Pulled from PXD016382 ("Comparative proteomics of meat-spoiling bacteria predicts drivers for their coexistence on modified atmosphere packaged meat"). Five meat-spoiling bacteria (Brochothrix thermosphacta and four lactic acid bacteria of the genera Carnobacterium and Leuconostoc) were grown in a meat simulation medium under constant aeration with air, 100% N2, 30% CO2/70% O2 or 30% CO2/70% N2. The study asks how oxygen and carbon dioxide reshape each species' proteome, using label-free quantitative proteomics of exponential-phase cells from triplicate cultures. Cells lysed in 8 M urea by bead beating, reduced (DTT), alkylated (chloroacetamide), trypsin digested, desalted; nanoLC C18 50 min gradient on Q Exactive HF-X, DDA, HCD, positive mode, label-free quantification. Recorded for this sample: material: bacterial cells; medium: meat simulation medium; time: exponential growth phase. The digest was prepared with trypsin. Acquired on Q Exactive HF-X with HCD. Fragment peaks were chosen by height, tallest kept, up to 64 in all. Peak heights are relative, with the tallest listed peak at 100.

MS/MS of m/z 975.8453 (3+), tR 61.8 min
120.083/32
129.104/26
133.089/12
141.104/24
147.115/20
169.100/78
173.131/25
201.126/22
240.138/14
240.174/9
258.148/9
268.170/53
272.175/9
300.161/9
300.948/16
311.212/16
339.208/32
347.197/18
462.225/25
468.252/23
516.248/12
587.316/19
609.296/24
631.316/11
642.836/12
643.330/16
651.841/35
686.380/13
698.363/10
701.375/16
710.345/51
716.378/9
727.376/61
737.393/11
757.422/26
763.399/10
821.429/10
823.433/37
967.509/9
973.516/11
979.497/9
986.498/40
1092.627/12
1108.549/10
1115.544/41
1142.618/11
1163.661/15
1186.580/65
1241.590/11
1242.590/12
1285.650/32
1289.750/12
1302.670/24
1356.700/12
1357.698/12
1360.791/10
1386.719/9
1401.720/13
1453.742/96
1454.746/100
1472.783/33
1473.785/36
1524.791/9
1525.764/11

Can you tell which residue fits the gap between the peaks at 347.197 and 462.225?
The spacing comes out at 115.028. That corresponds to aspartate (D), residue mass 115.027.

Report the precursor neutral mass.
Applying (m/z − 1.00728) × 3 yields 2924.514 Da.

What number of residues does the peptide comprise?
A total of 27 residues.

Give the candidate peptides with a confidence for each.
SLNNSSIKESLEVAPAVAEYLTFDAEK [very strong, 99%]

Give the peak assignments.
147.12: y1+; 347.20: y3+; 462.23: y4+; 609.30: y5+; 710.35: y6+; 823.43: y7+; 986.50: y8+; 1115.54: y9+; 1186.58: y10+; 1285.65: y11+; 643.33: y11++; 1356.70: y12+; 1453.74: y13+; 727.38: y13++; 1524.79: y14+; 201.13: b2+; 516.25: b5+; 973.52: b9+; 587.32: b11++; 1302.67: b12+; 651.84: b12++; 701.38: b13++; 1472.78: b14+; 129.10: y1-H2O+; 258.15: y2-H2O+; 698.36: b7-H2O+; 642.84: b12-H2O++; 173.13: a2+; 141.10: int AP-CO; 169.10: int AP; 240.14: int APA; 268.17: int VAP; 300.16: int EVA; 339.21: int VAPA; 468.25: int PAVAE; 631.32: int PAVAEY; 120.08: immonium F; 1357.70: y12+ 13C; 1454.75: y13+ 13C; 1473.79: b14+ 13C

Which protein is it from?
Small ribosomal subunit protein uS4 (rpsD, A0A1D2KMZ7, Brochothrix thermosphacta), residues 145 to 171.

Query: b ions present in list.
b2, b5, b9, b11, b12, b13 and b14.

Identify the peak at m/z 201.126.
At m/z 201.126 the ion is b2+, which denotes the first 2 residues (SL), charge 1+.